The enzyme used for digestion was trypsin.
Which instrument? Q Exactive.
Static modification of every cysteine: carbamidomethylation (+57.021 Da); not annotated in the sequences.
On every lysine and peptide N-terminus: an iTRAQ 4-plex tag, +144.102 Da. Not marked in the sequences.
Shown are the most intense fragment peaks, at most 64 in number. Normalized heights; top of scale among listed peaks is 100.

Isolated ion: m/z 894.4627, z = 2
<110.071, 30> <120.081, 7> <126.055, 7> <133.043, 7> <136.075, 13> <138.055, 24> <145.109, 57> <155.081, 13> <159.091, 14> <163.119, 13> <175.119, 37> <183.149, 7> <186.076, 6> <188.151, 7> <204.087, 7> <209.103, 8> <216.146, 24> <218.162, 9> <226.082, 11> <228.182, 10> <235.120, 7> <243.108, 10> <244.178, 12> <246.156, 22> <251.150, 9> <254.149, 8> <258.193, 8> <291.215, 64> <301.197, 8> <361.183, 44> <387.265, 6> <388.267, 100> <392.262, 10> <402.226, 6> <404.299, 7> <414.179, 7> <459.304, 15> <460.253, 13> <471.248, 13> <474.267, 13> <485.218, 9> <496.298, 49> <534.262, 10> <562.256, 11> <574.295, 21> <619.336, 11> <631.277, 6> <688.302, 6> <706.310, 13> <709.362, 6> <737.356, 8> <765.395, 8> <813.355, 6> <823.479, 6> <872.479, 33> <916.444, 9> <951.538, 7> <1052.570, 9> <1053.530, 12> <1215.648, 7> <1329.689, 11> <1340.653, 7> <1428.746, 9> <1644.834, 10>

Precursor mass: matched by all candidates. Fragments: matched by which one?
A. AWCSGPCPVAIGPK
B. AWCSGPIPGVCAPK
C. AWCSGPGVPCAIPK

Option B, AWCSGPIPGVCAPK. Matches (b and y ions) = 6 for A, 10 for B and 6 for C.

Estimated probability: 99%
Interpreted peaks: 133.043 [imm(C(cam))], 145.109 [intact tag], 159.091 [imm(W)], 188.151 [a1], 216.146 [b1], 254.149 [int. PGV], 291.215 [y1], 388.267 [y2], 402.226 [b2], 414.179 [int. PGVC], 459.304 [y3], 485.218 [int. PGVCA], 534.262 [a3], 562.256 [b3], 619.336 [y4], 631.277 [b4-H2O], 688.302 [b5-H2O], 706.310 [b5], 872.479 [y7], 916.444 [b7]